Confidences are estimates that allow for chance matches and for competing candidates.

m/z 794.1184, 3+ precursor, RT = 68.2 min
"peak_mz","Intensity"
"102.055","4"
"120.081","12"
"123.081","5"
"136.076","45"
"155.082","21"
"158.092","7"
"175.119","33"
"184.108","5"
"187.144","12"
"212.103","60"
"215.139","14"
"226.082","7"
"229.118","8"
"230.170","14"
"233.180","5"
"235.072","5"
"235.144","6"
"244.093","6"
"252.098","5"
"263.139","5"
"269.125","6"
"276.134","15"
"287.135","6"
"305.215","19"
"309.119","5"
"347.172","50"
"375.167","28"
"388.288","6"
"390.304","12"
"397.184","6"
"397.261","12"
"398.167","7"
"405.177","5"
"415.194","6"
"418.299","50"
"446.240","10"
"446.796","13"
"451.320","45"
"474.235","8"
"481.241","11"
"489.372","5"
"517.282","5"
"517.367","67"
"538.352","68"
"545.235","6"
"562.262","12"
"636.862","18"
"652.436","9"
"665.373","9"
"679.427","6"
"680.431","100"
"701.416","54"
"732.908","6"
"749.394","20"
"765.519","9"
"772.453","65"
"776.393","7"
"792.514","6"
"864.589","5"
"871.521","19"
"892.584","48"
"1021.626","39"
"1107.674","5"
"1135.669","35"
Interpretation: (tmtpro)-LVYLVENPGGYVAYSK(tmtpro) - confident
PTMs: a TMTpro tag on the N-terminus and a TMTpro tag on K16
Calculated monoisotopic mass: 2379.3335 Da
Precursor mass error: -0.1 ppm
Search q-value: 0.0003
Precursor neutral mass: 2379.333 Da
Stretches of unproven order: L4-V5, P8-Y11
Marked peaks: y1 at 451.320 | y2 at 538.352 | y3 at 701.416 | y4 at 772.453 | y5 at 871.521 | b1 at 418.299 | b2 at 517.367 | b3 at 680.431 | b5 at 892.584 | b6 at 1021.626 | b7 at 1135.669 | a1 at 390.304 | a2 at 489.372 | a3 at 652.436 | a5 at 864.589 | a7 at 1107.674 | internal PG at 155.082 | internal NP-CO at 184.108 | internal NP at 212.103 | internal EN-H2O at 226.082 | internal VE at 229.118 | internal VY-CO at 235.144 | internal EN at 244.093 | internal VY at 263.139 | internal NPG at 269.125 | internal PGGY at 375.167 | internal ENPG at 398.167 | internal PGGYV at 474.235 | immonium E at 102.055 | immonium Y at 136.076 | tag ion at 305.215

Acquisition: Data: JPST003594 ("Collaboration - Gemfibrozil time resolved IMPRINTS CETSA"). organism=Homo sapiens. The sample: strain: PC3; fraction: 18. The proteins were cleaved with trypsin. Tandem mass spectra were obtained on Q Exactive by means of HCD fragmentation.